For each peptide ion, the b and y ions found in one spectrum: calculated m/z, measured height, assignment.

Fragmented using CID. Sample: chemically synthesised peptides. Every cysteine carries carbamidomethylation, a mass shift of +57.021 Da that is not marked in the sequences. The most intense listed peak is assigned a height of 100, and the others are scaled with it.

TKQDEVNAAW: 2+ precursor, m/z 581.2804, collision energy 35
205.097 <41> (y1)
230.150 <3> (b2)
276.134 <14> (y2)
301.643 <2> (b5++)
347.171 <4> (y3)
358.208 <3> (b3)
408.198 <3> (b7++)
443.717 <3> (b8++)
461.214 <28> (y4)
473.235 <8> (b4)
479.235 <62> (b9++)
560.283 <13> (y5)
602.278 <17> (b5)
689.325 <5> (y6)
701.346 <43> (b6)
804.352 <2> (y7)
815.389 <11> (b7)
886.427 <22> (b8)
932.411 <8> (y8)
957.464 <100> (b9)

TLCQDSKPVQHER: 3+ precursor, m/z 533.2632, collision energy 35
215.139 <5> (b2)
375.170 <2> (b3)
383.204 <4> (y6++)
441.220 <2> (y3)
447.251 <2> (y7++)
490.767 <10> (y8++)
503.228 <2> (b4)
515.255 <3> (b9++)
548.281 <7> (y9++)
569.279 <3> (y4)
612.310 <11> (y10++)
618.255 <2> (b5)
692.325 <100> (y11++)
712.335 <2> (b12++)
748.867 <2> (y12++)
765.400 <4> (y6)

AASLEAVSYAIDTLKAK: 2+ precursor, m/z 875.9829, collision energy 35
343.198 <2> (b4)
346.245 <5> (y3)
459.329 <5> (y4)
472.240 <3> (b5)
511.798 <2> (y9++)
543.277 <10> (b6)
560.377 <31> (y5)
640.366 <6> (y12++)
642.346 <9> (b7)
675.404 <21> (y6)
704.888 <5> (y13++)
729.378 <6> (b8)
761.430 <8> (y14++)
788.488 <22> (y7)
802.930 <1> (b16++)
804.946 <20> (y15++)
840.464 <3> (y16++)
859.525 <41> (y8)
892.441 <2> (b9)
963.478 <12> (b10)
1022.588 <36> (y9)
1076.562 <6> (b11)
1109.620 <100> (y10)
1191.589 <8> (b12)
1208.688 <40> (y11)
1279.726 <30> (y12)
1292.637 <2> (b13)
1408.768 <12> (y13)
1604.853 <4> (b16)

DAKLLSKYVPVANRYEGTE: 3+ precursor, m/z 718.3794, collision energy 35
249.108 <4> (y2)
306.130 <2> (y3)
315.166 <2> (b3)
377.672 <1> (y6++)
378.734 <2> (b7++)
428.250 <13> (b4)
434.693 <2> (y7++)
435.172 <2> (y4)
460.266 <2> (b8++)
470.212 <6> (y8++)
509.800 <26> (b9++)
519.746 <3> (y9++)
541.334 <16> (b5)
558.327 <10> (b10++)
568.273 <100> (y10++)
598.235 <4> (y5)
607.861 <10> (b11++)
628.366 <11> (b6)
643.379 <17> (b12++)
699.338 <39> (y12++)
700.401 <56> (b13++)
754.337 <8> (y6)
756.461 <14> (b7)
763.386 <5> (y13++)
778.451 <9> (b14++)
806.902 <18> (y14++)
859.983 <12> (b15++)
863.444 <35> (y15++)
868.380 <18> (y7)
919.525 <33> (b8)
924.504 <47> (b16++)
939.417 <45> (y8)
953.015 <23> (b17++)
984.033 <6> (y17++)
1003.539 <56> (b18++)
1018.593 <61> (b9)
1019.552 <30> (y18++)
1038.485 <6> (y9)
1135.538 <79> (y10)
1234.606 <2> (y11)
1397.670 <1> (y12)

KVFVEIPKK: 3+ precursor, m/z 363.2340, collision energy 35
147.113 <3> (y1)
186.634 <19> (y3++)
228.171 <1> (b2)
243.176 <64> (y4++)
275.208 <3> (y2)
302.179 <3> (b5++)
307.697 <2> (y5++)
372.261 <100> (y3)
375.239 <3> (b3)
430.766 <43> (y7++)
471.295 <3> (b8++)
474.307 <10> (b4)
480.300 <37> (y8++)
485.345 <15> (y4)
603.350 <53> (b5)
614.387 <11> (y5)
713.456 <8> (y6)
716.434 <4> (b6)

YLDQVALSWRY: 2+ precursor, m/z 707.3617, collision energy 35
277.155 <9> (b2)
338.182 <14> (y2)
392.182 <10> (b3)
447.745 <1> (y7++)
520.240 <9> (b4)
524.262 <36> (y3)
569.288 <2> (y9++)
611.294 <100> (y4)
616.825 <60> (b10++)
619.309 <34> (b5)
625.830 <3> (y10++)
690.346 <28> (b6)
724.378 <45> (y5)
795.415 <93> (y6)
803.430 <39> (b7)
890.462 <13> (b8)
894.483 <19> (y7)
1022.542 <8> (y8)
1076.541 <6> (b9)
1137.569 <28> (y9)
1232.642 <2> (b10)

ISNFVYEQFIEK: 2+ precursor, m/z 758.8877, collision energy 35
276.155 <5> (y2)
315.166 <4> (b3)
389.239 <6> (y3)
462.235 <11> (b4)
536.308 <15> (y4)
561.303 <23> (b5)
658.830 <11> (y10++)
664.366 <13> (y5)
702.346 <5> (y11++)
724.366 <7> (b6)
793.409 <25> (y6)
853.409 <4> (b7)
956.472 <100> (y7)
981.468 <7> (b8)
1055.541 <43> (y8)
1128.536 <7> (b9)
1202.609 <10> (y9)
1241.620 <9> (b10)
1316.652 <5> (y10)
1370.663 <7> (b11)
1403.684 <2> (y11)

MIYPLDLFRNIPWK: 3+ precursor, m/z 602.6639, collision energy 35
245.132 <13> (b2)
408.195 <6> (b3)
594.830 <2> (y9++)
699.898 <53> (y11++)
781.430 <100> (y12++)
837.972 <23> (y13++)

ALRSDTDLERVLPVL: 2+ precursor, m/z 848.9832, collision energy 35
328.223 <5> (y3)
341.230 <5> (b3)
428.262 <2> (b4)
441.307 <2> (y4)
543.289 <45> (b5)
577.843 <1> (y10++)
579.299 <16> (b10++)
628.833 <10> (b11++)
644.336 <3> (b6)
685.375 <30> (b12++)
696.477 <23> (y6)
733.902 <6> (b13++)
756.923 <4> (y13++)
759.363 <94> (b7)
783.436 <25> (b14++)
813.465 <3> (y14++)
825.519 <9> (y7)
872.447 <6> (b8)
938.603 <100> (y8)
1001.490 <18> (b9)
1053.630 <6> (y9)
1154.678 <53> (y10)
1157.591 <1> (b10)
1269.705 <4> (y11)
1356.737 <13> (y12)
1369.743 <1> (b12)

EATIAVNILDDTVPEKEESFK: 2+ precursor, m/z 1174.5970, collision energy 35
381.213 <4> (y3)
486.256 <2> (b5)
510.256 <5> (y4)
585.324 <3> (b6)
597.306 <1> (y10++)
639.298 <7> (y5)
654.820 <2> (y11++)
699.367 <3> (b7)
712.333 <2> (y12++)
767.393 <11> (y6)
768.875 <2> (y13++)
812.451 <8> (b8)
825.417 <2> (y14++)
882.439 <6> (y15++)
896.436 <2> (y7)
925.535 <3> (b9)
931.973 <4> (y16++)
993.489 <100> (y8)
1024.033 <7> (y18++)
1028.010 <4> (b19++)
1040.562 <12> (b10)
1074.557 <6> (y19++)
1092.557 <11> (y9)
1101.544 <5> (b20++)
1110.076 <3> (y20++)
1155.589 <4> (b11)
1193.605 <17> (y10)
1256.637 <5> (b12)
1308.632 <32> (y11)
1355.705 <3> (b13)
1423.659 <22> (y12)
1536.743 <28> (y13)
1649.827 <8> (y14)
1763.870 <16> (y15)
1838.938 <2> (b17)
1862.938 <3> (y16)
1933.975 <3> (y17)
1967.981 <2> (b18)

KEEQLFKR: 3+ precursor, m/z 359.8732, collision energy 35
175.119 <16> (y1)
225.645 <11> (y3++)
303.214 <21> (y2)
346.216 <26> (y5++)
387.187 <5> (b3)
410.737 <21> (y6++)
450.282 <32> (y3)
475.259 <100> (y7++)